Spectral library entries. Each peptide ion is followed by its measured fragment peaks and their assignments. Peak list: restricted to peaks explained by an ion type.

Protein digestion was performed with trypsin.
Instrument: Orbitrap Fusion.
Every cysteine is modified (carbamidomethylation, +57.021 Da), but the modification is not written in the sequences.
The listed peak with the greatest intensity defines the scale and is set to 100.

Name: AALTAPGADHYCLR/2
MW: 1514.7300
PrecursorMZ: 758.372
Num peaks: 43
143.081 5 b2
155.081 2 internal PG
169.097 2 internal AP
173.092 2 internal TA
175.119 4 y1
187.144 1 internal LT-CO
197.128 4 internal LT-H2O
215.139 4 internal LT
226.118 7 internal APG
256.165 7 b3
268.166 8 internal ALT-H2O
286.176 3 internal ALT
288.202 1 y2
297.155 16 internal APGA
339.202 19 b4-H2O
341.145 4 internal PGAD
357.212 9 b4
383.228 3 internal LTAP
400.256 1 a5
410.239 8 b5-H2O
428.249 3 b5
448.232 3 y3
467.713 2 y7(2+)
478.203 2 internal PGADH
496.224 7 y8(2+)
535.745 4 y9-H2O(2+)
544.750 48 y9(2+)
580.270 7 y10(2+)
611.298 5 y4
641.264 3 internal PGADHY
687.339 1 y12(2+)
731.327 2 y5-NH3
748.356 32 y5
863.382 6 y6
934.418 3 y7
991.439 12 y8
1070.482 3 y9-H2O
1071.466 3 y9-NH3
1088.493 100 y9
1141.520 1 y10-H2O
1142.506 1 y10-NH3
1159.530 16 y10
1260.579 10 y11
ID confidence: 0.99

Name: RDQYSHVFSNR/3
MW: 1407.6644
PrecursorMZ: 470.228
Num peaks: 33
120.081 4 imm(F)
136.076 16 imm(Y)
158.092 4 y1-NH3
175.119 16 y1
197.103 4 internal SH-CO
209.139 5 internal HV-CO
225.098 3 internal SH
235.108 3 internal FS
237.134 4 internal HV
255.108 4 b2-NH3
272.135 15 b2
289.162 5 y2
359.166 8 y3-NH3
376.193 17 y3
383.167 4 b3-NH3
385.173 10 b6-H2O(2+)
394.177 23 b6(2+)
400.194 18 b3
423.715 3 y7(2+)
443.712 4 b7(2+)
464.222 2 p-H2O(3+)
505.252 6 y4-H2O
506.235 9 y4-NH3
523.262 100 y4
535.262 8 a4
563.257 17 b4
622.336 53 y5
632.276 26 b5-H2O
650.289 72 b5
759.356 5 a6
759.389 5 y6
787.348 20 b6
846.422 4 y7
ID confidence: 0.99

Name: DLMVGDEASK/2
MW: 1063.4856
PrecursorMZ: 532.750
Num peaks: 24
129.102 4 y1-H2O
130.087 2 y1-NH3
147.113 3 y1
173.055 3 internal GD
201.087 3 internal EA
201.123 100 a2
203.121 16 internal MV-CO
216.134 3 y2-H2O
229.118 60 b2
231.116 5 internal MV
234.145 14 y2
245.132 2 internal LM
302.098 4 internal GDE
305.181 12 y3
360.159 14 b3
373.135 6 internal GDEA
401.166 3 internal VGDE
416.213 4 y4-H2O
434.225 12 y4
549.250 6 y5
606.273 71 y6
687.331 4 y7-H2O
705.341 65 y7
836.381 47 y8
ID confidence: 0.99